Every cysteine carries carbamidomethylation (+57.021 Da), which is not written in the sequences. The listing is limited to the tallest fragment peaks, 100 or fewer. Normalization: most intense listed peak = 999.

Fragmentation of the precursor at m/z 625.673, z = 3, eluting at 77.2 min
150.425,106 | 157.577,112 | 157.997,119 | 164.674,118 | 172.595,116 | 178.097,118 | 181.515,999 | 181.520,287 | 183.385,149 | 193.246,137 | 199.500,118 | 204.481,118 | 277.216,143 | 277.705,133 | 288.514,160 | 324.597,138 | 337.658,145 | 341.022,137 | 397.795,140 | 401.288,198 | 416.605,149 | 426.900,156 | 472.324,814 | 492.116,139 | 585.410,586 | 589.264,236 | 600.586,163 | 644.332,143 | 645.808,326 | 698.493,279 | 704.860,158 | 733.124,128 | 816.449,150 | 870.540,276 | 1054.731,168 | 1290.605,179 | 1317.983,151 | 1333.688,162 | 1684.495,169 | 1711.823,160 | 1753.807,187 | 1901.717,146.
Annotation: y3 +LIR (401.288), y4 +A (472.324), y5 +I (585.410), y6 +L (698.493), y8 +GD (870.540), b11²⁺ (589.264), b12 +L (1290.605), b12²⁺ (645.808)
First choice: FPGLKDMSEGDLIALIR
Estimated probability: 90%
Modifications: none
Elemental formula: C84H139N21O25S
Calculated monoisotopic mass: 1873.9972 Da
Share of listed intensity explained: 33%
Bonds covered: 5 of 16
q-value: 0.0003
Organism: Chlamydomonas reinhardtii
Neutral mass: 1873.997 Da
Stretches of unproven order: F1-E9, G10-D11, L15-R17

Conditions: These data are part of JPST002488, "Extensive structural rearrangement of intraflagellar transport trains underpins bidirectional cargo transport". The sample was sourced from Chlamydomonas reinhardtii. Deciliated cilia cross-linked in situ with 1 mM DSSO, acetone precipitated, reduced, alkylated, digested with trypsin/LysC, C18 desalted, fractionated by Superdex 30 size exclusion chromatography; Orbitrap Eclipse LC-MS with FAIMS at several compensation voltages. Proteolytic enzyme: trypsin. The experiment used Orbitrap Eclipse as its mass spectrometer.